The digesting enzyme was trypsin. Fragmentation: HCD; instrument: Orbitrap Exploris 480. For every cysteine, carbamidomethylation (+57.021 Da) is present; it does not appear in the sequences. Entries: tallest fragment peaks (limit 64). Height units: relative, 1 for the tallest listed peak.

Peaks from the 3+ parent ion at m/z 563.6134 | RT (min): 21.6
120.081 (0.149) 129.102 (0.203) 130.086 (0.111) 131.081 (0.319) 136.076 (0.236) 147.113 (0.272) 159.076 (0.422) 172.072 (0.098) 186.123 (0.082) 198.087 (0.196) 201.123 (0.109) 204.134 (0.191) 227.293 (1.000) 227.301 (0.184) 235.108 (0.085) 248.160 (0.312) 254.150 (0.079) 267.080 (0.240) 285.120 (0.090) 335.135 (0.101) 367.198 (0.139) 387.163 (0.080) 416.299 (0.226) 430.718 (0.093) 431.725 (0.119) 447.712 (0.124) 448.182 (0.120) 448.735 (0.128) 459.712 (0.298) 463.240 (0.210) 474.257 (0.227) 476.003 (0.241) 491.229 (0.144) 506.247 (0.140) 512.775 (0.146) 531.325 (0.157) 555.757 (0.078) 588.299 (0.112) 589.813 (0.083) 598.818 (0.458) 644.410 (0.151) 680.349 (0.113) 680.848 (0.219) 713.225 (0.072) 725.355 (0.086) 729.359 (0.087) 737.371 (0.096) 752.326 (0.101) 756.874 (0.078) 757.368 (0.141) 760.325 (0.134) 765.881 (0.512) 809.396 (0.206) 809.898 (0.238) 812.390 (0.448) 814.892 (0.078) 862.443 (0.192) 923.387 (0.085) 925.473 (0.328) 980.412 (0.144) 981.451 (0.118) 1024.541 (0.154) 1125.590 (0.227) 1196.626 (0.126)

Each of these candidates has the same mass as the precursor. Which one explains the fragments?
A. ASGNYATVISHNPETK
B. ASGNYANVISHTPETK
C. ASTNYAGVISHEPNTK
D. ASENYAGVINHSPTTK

A fits best.

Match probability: 99%
Peak identities: 147.113 = y1, 248.160 = y2, 474.257 = y4, 588.299 = y5, 725.355 = y6, 812.390 = y7, 925.473 = y8, 463.240 = y8(2+), 1024.541 = y9, 512.775 = y9(2+), 1125.590 = y10, 1196.626 = y11, 598.818 = y11(2+), 680.349 = y12(2+), 737.371 = y13(2+), 765.881 = y14(2+), 809.396 = y15(2+), 159.076 = b2, 129.102 = y1-H2O, 130.086 = y1-NH3, 589.813 = y11-H2O(2+), 756.874 = y14-H2O(2+), 757.368 = y14-NH3(2+), 198.087 = b3-H2O, 131.081 = a2, 172.072 = internal GN, 201.123 = internal TV, 235.108 = internal YA, 335.135 = internal GNY, 136.076 = immonium Y, 809.898 = y15(2+) isotope